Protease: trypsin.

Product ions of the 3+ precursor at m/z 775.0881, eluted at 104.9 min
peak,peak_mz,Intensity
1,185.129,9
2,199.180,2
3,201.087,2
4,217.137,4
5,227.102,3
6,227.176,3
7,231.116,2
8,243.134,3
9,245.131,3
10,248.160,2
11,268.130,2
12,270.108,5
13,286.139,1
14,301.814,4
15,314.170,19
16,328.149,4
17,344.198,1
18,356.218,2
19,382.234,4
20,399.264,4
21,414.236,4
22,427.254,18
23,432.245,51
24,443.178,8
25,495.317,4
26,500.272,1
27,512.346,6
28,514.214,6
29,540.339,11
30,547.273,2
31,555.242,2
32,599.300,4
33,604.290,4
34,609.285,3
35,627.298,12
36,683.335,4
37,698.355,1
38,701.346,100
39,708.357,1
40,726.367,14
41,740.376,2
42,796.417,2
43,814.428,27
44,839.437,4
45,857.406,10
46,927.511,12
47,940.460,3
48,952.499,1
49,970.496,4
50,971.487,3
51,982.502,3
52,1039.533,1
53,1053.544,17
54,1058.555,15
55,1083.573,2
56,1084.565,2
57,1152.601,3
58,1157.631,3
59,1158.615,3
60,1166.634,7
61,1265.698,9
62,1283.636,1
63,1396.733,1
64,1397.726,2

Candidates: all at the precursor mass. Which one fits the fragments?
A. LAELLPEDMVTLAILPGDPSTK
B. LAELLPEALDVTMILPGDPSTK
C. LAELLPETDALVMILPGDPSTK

Answer: C
For the b and y ions, the match counts are 12 for A, 14 for B and 18 for C.

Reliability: almost certain
Fragment annotation: y2 (248.16), y4 (432.25), y5 (547.27), y6 (604.29), y7 (701.35), y8 (814.43), y9 (927.51), y10 (1058.56), y11 (1157.63), b2 (185.13), b3 (314.17), b4 (427.25), b5 (540.34), b9 (982.50), b10 (1053.54), b11 (1166.63), b12 (1265.70), b13 (1396.73), y4-H2O (414.24), y7-H2O (683.34), y8-H2O (796.42), a5 (512.35), int. LL-CO (199.18), int. AE (201.09), int. MI-CO (217.14), int. PE (227.10), int. LL (227.18), int. VM (231.12), int. EL (243.13), int. MI (245.13), int. PST-H2O (268.13), int. PGD (270.11), int. PST (286.14), int. PET (328.15), int. LVM (344.20), int. ELL (356.22), int. PETD (443.18), int. PETDA (514.21), int. PGDPST (555.24), int. PETDAL (627.30)